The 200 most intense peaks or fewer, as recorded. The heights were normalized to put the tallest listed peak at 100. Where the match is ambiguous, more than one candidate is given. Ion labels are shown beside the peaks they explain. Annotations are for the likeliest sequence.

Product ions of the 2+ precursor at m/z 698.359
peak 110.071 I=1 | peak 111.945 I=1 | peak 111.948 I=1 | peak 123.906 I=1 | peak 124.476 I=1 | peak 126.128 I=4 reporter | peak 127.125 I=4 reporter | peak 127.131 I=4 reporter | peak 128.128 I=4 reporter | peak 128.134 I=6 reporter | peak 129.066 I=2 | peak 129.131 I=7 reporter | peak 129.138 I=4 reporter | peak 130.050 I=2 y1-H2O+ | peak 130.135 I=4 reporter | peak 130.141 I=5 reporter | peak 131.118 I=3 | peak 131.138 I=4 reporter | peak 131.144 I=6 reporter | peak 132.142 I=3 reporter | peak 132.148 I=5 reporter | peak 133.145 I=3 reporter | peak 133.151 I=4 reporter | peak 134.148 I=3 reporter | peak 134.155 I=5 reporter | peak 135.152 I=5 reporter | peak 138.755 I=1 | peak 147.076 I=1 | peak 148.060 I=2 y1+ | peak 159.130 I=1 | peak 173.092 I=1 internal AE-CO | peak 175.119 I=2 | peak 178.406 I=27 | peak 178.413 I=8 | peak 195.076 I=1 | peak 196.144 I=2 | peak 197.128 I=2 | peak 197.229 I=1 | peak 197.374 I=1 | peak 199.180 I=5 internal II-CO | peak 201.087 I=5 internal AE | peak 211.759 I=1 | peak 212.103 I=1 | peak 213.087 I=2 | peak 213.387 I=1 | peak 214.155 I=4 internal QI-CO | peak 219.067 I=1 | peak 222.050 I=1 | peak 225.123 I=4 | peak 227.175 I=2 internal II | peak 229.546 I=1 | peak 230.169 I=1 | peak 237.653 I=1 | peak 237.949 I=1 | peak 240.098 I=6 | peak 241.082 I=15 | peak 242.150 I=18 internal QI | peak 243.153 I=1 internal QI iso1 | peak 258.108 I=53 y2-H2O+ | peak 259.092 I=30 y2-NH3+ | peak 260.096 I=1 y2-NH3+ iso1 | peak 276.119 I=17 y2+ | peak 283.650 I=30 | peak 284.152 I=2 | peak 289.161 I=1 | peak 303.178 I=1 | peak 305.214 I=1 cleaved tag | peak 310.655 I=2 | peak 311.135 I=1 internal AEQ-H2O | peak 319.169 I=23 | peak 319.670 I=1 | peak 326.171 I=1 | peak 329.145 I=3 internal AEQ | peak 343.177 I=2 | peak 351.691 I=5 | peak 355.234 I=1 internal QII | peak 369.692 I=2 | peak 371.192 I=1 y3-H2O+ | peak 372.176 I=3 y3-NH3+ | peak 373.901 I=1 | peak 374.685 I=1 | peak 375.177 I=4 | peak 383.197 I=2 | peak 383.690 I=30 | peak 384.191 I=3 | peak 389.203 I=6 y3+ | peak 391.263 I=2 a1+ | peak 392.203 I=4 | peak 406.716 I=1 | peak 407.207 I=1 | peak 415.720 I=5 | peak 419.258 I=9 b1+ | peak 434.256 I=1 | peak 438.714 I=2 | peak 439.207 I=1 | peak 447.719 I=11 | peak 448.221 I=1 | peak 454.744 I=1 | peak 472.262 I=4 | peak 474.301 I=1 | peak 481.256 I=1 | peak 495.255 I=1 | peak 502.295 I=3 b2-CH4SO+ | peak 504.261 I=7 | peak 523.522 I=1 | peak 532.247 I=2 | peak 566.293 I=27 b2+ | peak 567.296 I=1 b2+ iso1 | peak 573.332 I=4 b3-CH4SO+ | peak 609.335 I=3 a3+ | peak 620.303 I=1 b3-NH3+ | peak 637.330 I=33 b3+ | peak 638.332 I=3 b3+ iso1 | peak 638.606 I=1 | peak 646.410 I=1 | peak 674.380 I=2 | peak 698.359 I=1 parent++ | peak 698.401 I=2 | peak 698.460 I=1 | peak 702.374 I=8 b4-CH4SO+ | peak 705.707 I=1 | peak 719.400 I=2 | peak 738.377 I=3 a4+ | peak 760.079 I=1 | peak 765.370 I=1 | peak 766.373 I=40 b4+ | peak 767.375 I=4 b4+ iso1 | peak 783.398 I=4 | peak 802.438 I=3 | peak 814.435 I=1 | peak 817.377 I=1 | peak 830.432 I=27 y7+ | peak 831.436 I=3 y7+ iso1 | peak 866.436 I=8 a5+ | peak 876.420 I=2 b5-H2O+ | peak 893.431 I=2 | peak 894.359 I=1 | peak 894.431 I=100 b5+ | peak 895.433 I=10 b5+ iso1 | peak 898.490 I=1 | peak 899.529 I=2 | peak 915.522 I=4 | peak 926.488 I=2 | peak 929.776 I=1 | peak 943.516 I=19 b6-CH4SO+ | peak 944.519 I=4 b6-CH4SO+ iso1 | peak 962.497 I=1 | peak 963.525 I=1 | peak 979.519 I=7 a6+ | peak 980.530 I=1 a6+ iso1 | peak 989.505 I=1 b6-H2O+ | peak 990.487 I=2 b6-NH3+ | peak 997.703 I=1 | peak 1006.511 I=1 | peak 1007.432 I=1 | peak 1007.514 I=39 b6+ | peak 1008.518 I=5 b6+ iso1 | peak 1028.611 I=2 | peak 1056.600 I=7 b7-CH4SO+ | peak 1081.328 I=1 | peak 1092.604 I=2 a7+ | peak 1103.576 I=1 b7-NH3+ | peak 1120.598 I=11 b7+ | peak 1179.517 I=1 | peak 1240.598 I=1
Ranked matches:
1. [+304.2071]-NM[+15.9949]AEQIIQE - 0.99
PTMs: a TMTpro tag on the N-terminus and oxidation on M2 | Chemical formula: C52[13C]7H99N13[15N]2O21S | Explained intensity: 69% | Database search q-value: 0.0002 | Protein's organism: Homo sapiens | Measured neutral mass: 1394.703 Da | Specificity: one end was not made by the enzyme

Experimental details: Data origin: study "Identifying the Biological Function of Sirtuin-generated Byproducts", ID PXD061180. Sample origin: Homo sapiens. The sample: strain: HCT116; material: cell lysate; extract: soluble fraction after 48-58 °C heat gradient; multiplexed treatments: water control, O-acetyl-ADP-ribose, ADP-ribose, nicotinamide, NAD, AMP (1 mM each). Enzyme used for proteolysis: trypsin. Instrument = Orbitrap Fusion Lumos; fragmentation = HCD.